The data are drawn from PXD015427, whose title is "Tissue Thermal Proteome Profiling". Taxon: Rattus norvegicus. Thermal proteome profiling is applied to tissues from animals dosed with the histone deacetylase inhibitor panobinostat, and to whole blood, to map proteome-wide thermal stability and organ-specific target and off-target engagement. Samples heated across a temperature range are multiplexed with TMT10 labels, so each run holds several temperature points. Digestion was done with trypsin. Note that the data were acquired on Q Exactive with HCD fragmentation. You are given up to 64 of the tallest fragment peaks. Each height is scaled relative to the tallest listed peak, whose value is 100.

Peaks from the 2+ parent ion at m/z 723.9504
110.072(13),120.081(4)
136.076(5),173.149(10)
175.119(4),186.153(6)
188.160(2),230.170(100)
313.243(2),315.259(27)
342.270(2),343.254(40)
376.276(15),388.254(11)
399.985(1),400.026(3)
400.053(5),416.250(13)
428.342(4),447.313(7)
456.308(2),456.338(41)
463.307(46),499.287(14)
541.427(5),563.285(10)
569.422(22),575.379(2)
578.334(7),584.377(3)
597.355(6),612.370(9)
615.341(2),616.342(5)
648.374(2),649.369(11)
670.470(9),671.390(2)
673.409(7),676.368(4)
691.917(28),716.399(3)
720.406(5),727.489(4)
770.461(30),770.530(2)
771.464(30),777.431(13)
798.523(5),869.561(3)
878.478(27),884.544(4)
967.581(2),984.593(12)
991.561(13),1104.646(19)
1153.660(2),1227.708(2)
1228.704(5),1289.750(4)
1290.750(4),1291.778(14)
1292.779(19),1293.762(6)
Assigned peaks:
mz,ion
376.276,y1
463.307,y2
578.334,y3
649.369,y4
720.406,y5
777.431,y6
878.478,y7
991.561,y8
1104.646,y9
343.254,b1
456.338,b2
569.422,b3
670.470,b4
727.489,b5
798.523,b6
869.561,b7
984.593,b8
315.259,a1
428.342,a2
541.427,a3
770.530,a6
230.170,tag ion
Possible sequences:
#1 [TMT6plex]-ILITGAADSK[TMT6plex] (prob. 99%)
Monoisotopic mass: 1445.8859 Da
Error: +0.2 ppm
Bond coverage: 9 of 9
From protein: WD and tetratricopeptide repeats protein 1 (Wdtc1, A6ISW4)
Species: Rattus norvegicus
Neutral mass: 1445.886 Da
Stretches of unproven order: none